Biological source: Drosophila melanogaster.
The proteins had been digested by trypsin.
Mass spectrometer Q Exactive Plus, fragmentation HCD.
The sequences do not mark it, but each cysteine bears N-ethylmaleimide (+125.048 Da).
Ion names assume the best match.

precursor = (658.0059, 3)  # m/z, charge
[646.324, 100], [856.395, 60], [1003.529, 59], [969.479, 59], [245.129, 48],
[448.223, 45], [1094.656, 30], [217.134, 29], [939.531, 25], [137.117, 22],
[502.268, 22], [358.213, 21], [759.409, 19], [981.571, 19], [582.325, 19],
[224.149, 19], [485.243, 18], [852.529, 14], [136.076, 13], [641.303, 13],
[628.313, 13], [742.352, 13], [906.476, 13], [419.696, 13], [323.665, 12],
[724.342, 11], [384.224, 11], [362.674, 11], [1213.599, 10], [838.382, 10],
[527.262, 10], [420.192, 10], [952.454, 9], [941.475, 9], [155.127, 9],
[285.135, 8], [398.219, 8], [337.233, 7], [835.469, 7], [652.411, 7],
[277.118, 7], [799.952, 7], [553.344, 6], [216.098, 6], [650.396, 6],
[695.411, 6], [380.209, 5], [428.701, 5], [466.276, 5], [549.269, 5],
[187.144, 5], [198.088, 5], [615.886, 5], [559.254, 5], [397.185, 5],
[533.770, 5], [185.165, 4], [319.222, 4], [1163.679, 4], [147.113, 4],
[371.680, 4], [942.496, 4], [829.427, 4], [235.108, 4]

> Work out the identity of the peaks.
y1 at 147.113, int NT-H2O at 198.088, int NT at 216.098, int PF-CO at 217.134, int PF at 245.129, b2 at 285.135, y6²⁺ at 323.665, int LPF at 358.213, b6-H2O²⁺ at 362.674, b6²⁺ at 371.680, y7²⁺ at 380.209, y4-CH4SO at 384.224, b3 at 398.219, b7-H2O²⁺ at 419.696, b7-NH3²⁺ at 420.192, b7²⁺ at 428.701, y4 at 448.223, b8²⁺ at 485.243, y9²⁺ at 502.268, b4 at 527.262, b9²⁺ at 533.770, y5 at 549.269, y6-CH4SO at 582.325, y6-H2O at 628.313, b5 at 641.303, y6 at 646.324, y7-CH4SO at 695.411, b6-H2O at 724.342, b6 at 742.352, y7 at 759.409, b7-H2O at 838.382, b7 at 856.395, y8 at 906.476, y9-CH4SO at 939.531, b8-NH3 at 952.454, b8 at 969.479, y9 at 1003.529, b10 at 1213.599

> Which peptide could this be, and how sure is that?
HFIENTNLPFLPTPM(+15.99)GK (prob. 99%)

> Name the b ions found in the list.
b2, b3, b4, b5, b6, b7, b8, b9 and b10.

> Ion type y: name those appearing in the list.
y1, y4, y5, y6, y7, y8 and y9.

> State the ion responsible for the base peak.
The peak at m/z 646.324 is the ion y6, which here means the last 6 residues (PTPMGK), charge 1+.

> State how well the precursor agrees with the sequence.
Using the theoretical m/z of 658.0047, one obtains an error of +1.7 ppm.